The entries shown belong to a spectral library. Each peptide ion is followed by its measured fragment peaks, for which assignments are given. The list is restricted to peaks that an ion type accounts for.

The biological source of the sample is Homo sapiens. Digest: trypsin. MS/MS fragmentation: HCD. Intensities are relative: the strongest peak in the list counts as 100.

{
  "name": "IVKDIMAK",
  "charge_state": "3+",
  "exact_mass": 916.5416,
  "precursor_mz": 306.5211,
  "moz": [101.108, 104.053, 129.102, 130.086, 147.113, 185.165, 200.139, 201.123, 213.160, 218.150, 343.199, 344.688, 349.190, 353.203, 357.213, 360.160, 402.734, 428.290, 456.282, 462.274, 559.288, 577.301, 705.396],
  "i": [4, 9, 100, 19, 28, 9, 3, 15, 2, 22, 6, 6, 14, 9, 3, 6, 7, 6, 3, 8, 3, 31, 13],
  "label": ["immonium K", "immonium M", "y1-H2O", "y1-NH3", "y1", "a2", "y2-H2O", "y2-NH3", "b2", "y2", "internal VKD", "y6-NH3++", "y3", "y6++", "internal KDI", "internal DIM", "y7++", "a4", "b4", "y4", "y5-H2O", "y5", "y6"]
}
Match confidence: firm, 99%

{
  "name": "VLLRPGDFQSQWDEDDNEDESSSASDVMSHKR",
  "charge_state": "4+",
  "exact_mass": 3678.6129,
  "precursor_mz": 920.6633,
  "moz": [303.215, 482.348, 513.794, 527.307, 658.353, 710.829, 751.447, 757.417, 768.346, 832.862, 872.448, 898.522, 947.400, 959.480, 998.579, 1026.589, 1030.519, 1113.604, 1117.554, 1126.954, 1204.586, 1211.470, 1213.684, 1219.993, 1220.494, 1241.674, 1291.614, 1535.682],
  "i": [8, 55, 14, 36, 42, 11, 100, 46, 13, 15, 35, 35, 13, 46, 19, 68, 21, 15, 47, 61, 46, 17, 21, 16, 38, 60, 44, 13],
  "label": ["y2", "b4", "b9++", "y4", "y5", "y13++", "b7", "y6", "y14++", "y15++", "y7", "b8", "y17++", "y8", "a9", "b9", "y9", "b10", "y10", "y20++", "y11", "y21-NH3++", "a11", "y21++", "y21++ M+1", "b11", "y12", "y14"]
}
Match confidence: firm, 99%